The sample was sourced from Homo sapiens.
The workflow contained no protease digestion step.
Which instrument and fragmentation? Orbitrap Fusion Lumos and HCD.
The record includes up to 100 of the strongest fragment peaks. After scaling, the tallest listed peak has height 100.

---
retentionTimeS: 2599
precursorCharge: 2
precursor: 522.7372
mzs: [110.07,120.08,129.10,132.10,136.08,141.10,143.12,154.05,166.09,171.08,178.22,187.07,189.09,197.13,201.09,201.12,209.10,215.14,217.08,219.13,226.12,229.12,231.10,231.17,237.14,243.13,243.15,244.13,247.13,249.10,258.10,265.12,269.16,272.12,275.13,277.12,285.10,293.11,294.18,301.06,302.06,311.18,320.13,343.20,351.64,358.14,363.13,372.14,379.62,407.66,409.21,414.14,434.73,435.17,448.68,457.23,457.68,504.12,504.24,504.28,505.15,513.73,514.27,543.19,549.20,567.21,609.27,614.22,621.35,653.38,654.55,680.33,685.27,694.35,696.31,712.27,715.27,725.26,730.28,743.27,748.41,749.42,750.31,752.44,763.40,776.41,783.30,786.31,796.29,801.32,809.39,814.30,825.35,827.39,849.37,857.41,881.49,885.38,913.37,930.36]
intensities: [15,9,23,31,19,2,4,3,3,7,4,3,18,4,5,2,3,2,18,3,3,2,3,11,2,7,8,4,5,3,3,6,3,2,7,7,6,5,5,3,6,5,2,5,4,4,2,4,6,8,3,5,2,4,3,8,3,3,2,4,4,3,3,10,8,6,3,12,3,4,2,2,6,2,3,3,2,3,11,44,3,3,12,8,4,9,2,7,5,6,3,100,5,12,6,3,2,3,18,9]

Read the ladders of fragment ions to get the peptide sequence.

Precursor neutral mass is 1043.460 Da (m/z 522.7372, charge state 2+).

Start at 1.007 (a proton) and follow the b series from the N-terminus:
b2 285.10: +284.09 = tentatively H + M(+15.99), order unknown
b3 414.14: +129.04 = E
b4 543.19: +129.05 = E
b5 614.22: +71.03 = A
b6 743.27: +129.05 = E
b7 814.30: +71.03 = A
b8 913.37: +99.07 = V
Step from the last b ion to MH+ less water: 113.09 = L/I

Result: <284.09>EEAEAVL, incomplete where a mass is shown. Each L may be isoleucine.

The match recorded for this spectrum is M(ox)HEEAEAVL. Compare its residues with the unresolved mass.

- M(ox)H: calculated 284.094, observed 284.09
Whole peptide: calculated 1043.459 Da, measured 1043.460.

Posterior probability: 0.99
Peak annotations: immonium H (110.07), y1 (132.10), y2 (231.17), int(AEA) (272.12), b2 (285.10), b6-H2O²⁺ (363.13), b6²⁺ (372.14), b7²⁺ (407.66), b3 (414.14), b4 (543.19), b5 (614.22), a6 (715.27), b6-H2O (725.26), b6 (743.27), b7-CH4SO (750.31), a7 (786.31), b7-H2O (796.29), b7 (814.30), b8-CH4SO (849.37), a8 (885.38), b8 (913.37)